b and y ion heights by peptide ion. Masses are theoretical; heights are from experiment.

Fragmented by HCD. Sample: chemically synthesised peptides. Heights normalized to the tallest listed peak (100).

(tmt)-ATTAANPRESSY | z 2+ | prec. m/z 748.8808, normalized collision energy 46
182.08: 24 "y1"
269.11: 19 "y2"
301.21: 64 "b1"
402.26: 34 "b2"
462.21: 3 "y8 2+"
503.30: 56 "b3"
506.79: 11 "b8 2+"
571.31: 3 "b9 2+"
574.34: 100 "b4"
614.83: 3 "b10 2+"
641.29: 3 "y5"
645.38: 90 "b5"
658.34: 4 "b11 2+"
738.34: 37 "y6"
759.42: 76 "b6"
852.38: 5 "y7"
856.47: 5 "b7"
923.42: 9 "y8"
994.46: 8 "y9"
1095.51: 7 "y10"
1196.55: 9 "y11"

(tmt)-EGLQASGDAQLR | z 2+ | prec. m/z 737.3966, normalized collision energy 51
175.12: 100 "y1"
288.20: 16 "y2"
359.21: 64 "b1"
416.23: 94 "b2"
487.30: 66 "y4"
529.32: 74 "b3"
602.33: 2 "y5"
657.38: 60 "b4"
659.35: 2 "y6"
728.41: 15 "b5"
746.38: 4 "y7"
815.45: 4 "b6"
817.42: 3 "y8"
872.47: 2 "b7"
945.47: 1 "y9"
987.49: 17 "b8"
1115.58: 1 "y11"

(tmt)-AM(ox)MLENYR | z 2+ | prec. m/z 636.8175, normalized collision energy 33
175.12: 100 "y1"
301.21: 53 "b1"
338.18: 16 "y2"
448.24: 14 "b2"
452.23: 72 "y3"
579.28: 29 "b3"
581.27: 11 "y4"
692.37: 24 "b4"
694.35: 13 "y5"
821.41: 26 "b5"
825.39: 19 "y6"
935.45: 21 "b6"
972.43: 8 "y7"
1098.52: 6 "b7"

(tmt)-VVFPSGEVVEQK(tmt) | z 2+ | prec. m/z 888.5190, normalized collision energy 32
329.24: 82 "b1"
376.28: 24 "y1"
428.31: 100 "b2"
504.33: 31 "y2"
575.38: 95 "b3"
601.33: 7 "y9 2+"
633.38: 28 "y3"
672.43: 2 "b4"
674.87: 7 "y10 2+"
732.45: 20 "y4"
759.46: 5 "b5"
816.48: 3 "b6"
831.51: 14 "y5"
945.52: 13 "b7"
960.56: 4 "y6"
1017.58: 11 "y7"
1044.59: 12 "b8"
1104.61: 11 "y8"
1143.66: 10 "b9"
1201.66: 97 "y9"
1272.70: 11 "b10"
1348.73: 38 "y10"
1400.76: 5 "b11"
1447.80: 29 "y11"

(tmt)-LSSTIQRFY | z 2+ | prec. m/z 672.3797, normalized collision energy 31
182.08: 8 "y1"
329.15: 18 "y2"
343.25: 45 "b1"
430.29: 12 "b2"
485.25: 7 "y3"
508.31: 100 "b7 2+"
517.32: 23 "b3"
581.84: 30 "b8 2+"
613.31: 8 "y4"
618.37: 57 "b4"
726.39: 6 "y5"
731.45: 61 "b5"
827.44: 8 "y6"
859.51: 31 "b6"
914.47: 17 "y7"
1001.51: 66 "y8"